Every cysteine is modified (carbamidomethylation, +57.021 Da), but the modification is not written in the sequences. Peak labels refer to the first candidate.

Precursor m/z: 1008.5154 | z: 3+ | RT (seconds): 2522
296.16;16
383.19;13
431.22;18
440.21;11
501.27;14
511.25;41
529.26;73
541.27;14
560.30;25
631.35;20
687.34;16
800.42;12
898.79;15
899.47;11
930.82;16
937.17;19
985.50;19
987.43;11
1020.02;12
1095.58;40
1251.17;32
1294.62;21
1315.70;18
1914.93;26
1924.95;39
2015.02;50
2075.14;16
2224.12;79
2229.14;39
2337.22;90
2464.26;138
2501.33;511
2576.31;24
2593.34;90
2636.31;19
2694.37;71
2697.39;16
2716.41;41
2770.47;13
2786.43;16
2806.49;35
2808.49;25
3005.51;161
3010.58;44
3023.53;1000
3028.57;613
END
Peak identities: b4 431.22; b5-H2O 541.27; y5 560.30; y6 631.35; b6 687.34; b7 800.42; b9 985.50; y18++ 1020.02; y12 1294.62; b18 2015.02; y20 2224.12; y21 2337.22; b22 2464.26; y23-NH3 2576.31; y23 2593.34; b24 2636.31; y24 2694.37; p 3023.53
Possible identities:
1) SELTQQLNALFQDKLGEVNTYAGDLQK, fairly high
Elemental formula: C132H211N35O46
Precursor error: -0.1 ppm
Intensity explained: 47%
Cleavages seen: 10 of 26
Source protein: Apolipoprotein A-IV (APOA4, P06727)

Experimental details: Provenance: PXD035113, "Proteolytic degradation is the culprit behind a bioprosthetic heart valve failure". Sample source (organism): Homo sapiens. Digest: trypsin. MS/MS acquired on maXis.